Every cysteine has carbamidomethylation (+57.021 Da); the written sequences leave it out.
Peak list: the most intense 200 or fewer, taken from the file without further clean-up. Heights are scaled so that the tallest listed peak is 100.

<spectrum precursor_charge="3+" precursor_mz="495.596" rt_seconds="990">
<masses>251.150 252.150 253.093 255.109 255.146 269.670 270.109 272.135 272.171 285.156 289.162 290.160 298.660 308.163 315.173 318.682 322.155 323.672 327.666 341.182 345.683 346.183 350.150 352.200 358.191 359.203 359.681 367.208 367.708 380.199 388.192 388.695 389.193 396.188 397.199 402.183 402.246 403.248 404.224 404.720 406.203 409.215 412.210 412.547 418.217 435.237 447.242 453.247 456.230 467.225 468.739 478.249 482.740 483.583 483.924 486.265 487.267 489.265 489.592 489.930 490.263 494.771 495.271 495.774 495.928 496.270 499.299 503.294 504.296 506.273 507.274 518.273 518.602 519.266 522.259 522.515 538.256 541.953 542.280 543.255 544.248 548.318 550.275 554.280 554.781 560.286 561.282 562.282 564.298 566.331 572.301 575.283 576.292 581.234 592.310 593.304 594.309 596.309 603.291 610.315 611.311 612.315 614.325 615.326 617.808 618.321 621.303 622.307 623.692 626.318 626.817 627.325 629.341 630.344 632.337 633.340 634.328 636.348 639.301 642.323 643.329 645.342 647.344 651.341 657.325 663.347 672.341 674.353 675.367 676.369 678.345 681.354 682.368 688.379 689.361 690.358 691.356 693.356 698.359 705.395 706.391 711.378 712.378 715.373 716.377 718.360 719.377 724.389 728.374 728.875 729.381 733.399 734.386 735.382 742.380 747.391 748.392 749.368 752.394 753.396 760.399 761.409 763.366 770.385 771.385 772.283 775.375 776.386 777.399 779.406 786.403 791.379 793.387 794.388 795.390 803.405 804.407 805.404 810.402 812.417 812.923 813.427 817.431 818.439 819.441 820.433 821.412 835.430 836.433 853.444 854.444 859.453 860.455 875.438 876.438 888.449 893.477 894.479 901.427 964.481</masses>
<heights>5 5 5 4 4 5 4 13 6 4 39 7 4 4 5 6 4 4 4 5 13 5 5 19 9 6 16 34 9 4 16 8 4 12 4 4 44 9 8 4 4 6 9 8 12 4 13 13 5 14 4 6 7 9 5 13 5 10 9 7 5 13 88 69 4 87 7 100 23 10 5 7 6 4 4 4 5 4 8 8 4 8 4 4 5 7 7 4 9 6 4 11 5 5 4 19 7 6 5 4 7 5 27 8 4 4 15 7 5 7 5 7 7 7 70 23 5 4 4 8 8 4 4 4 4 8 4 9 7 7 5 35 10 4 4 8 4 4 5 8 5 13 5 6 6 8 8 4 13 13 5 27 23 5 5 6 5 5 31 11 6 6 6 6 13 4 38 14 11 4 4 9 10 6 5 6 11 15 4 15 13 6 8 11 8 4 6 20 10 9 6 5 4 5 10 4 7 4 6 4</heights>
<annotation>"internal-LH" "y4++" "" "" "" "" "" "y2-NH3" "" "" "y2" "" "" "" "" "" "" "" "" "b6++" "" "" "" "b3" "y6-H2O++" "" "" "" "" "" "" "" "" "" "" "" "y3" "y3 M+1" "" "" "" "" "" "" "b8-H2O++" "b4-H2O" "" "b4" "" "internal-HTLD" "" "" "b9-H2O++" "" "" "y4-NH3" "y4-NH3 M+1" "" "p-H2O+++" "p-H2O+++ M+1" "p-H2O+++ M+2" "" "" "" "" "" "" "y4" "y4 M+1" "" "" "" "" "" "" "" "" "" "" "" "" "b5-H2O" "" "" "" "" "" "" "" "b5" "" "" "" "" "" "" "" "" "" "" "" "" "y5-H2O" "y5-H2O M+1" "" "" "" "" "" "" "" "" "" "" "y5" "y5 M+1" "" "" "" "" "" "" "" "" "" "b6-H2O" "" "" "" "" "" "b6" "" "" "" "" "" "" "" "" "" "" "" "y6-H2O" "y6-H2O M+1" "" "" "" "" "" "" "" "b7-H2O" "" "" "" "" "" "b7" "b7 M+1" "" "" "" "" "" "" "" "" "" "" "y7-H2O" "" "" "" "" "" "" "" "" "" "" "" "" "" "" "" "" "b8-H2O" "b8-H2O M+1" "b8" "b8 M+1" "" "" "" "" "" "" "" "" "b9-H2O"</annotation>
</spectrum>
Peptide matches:
- TLHTLDATETINR [0.99]
Chemical formula: C62H105N19O23
Calculated mass: 1483.7631 Da
Matched intensity: 33%
Cleavages seen: 9 of 12
Source protein: Twitching mobility protein (pilT, Q1DAU3)
Residues: 251-263
Species: Myxococcus xanthus
Observed mass: 1483.766 Da
Peptide ends: one end was not made by the enzyme
Residues the ladder does not order: T1-H3, N12-R13

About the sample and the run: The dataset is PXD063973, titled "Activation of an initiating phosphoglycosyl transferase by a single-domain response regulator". Sampled organism(s): Myxococcus xanthus DK 1622. The study asks how the phosphorylated single-domain response regulator EpsW activates exopolysaccharide biosynthesis in Myxococcus xanthus. It compares whole-cell proteomes of an epsW deletion mutant and wild type, and uses MiniTurbo proximity labelling (mTurbo-EpsW versus an sfGFP-mTurbo control) in wild type, difE and difD difG mutant backgrounds to find EpsW interaction partners. Conditions of this sample: strain: DK1622 background; material: cells. Proteolytic enzyme: trypsin. The peptide ions were fragmented by HCD; the mass spectrometer was Orbitrap Exploris 480.